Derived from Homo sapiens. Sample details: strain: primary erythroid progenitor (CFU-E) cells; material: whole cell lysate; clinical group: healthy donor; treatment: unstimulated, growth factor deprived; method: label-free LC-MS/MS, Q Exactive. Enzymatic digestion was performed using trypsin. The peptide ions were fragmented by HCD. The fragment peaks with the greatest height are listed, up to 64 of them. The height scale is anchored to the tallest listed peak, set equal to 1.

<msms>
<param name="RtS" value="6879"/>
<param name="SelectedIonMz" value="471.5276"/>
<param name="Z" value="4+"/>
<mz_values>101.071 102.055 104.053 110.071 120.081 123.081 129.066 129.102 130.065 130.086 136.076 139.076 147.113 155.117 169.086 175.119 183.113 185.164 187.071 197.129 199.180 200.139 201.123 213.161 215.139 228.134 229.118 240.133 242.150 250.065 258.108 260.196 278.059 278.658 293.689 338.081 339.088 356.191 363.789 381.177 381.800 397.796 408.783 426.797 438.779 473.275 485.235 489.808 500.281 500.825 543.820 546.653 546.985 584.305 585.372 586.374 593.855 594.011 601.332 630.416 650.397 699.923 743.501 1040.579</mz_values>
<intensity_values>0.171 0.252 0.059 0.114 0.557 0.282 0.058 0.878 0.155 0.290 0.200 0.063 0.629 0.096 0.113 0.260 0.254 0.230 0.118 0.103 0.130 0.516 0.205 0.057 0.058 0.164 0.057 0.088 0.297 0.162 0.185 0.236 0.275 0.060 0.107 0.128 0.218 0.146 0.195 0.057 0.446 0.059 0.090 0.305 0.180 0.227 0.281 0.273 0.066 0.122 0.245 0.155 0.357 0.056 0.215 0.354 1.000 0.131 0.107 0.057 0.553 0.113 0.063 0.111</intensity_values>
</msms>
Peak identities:
101.071,immonium Q
102.055,immonium E
129.102,y1-H2O
130.086,y1-NH3
147.113,y1
200.139,a2
228.134,b2
260.196,y2
356.191,b3
485.235,b4
500.825,y8^2+
584.305,b5
593.855,y10^2+
630.416,y5
650.397,y11^2+
743.501,y6
Putative IDs:
* NLQEVLGEEKLKEILK	almost certain
Modified residues: none; Molecular formula: C84H147N21O27; Calculated monoisotopic mass: 1882.0775 Da; Bonds covered: 10 of 15; Protein: Tyrosine--tRNA ligase, cytoplasmic (YARS1, P54577); Species: Homo sapiens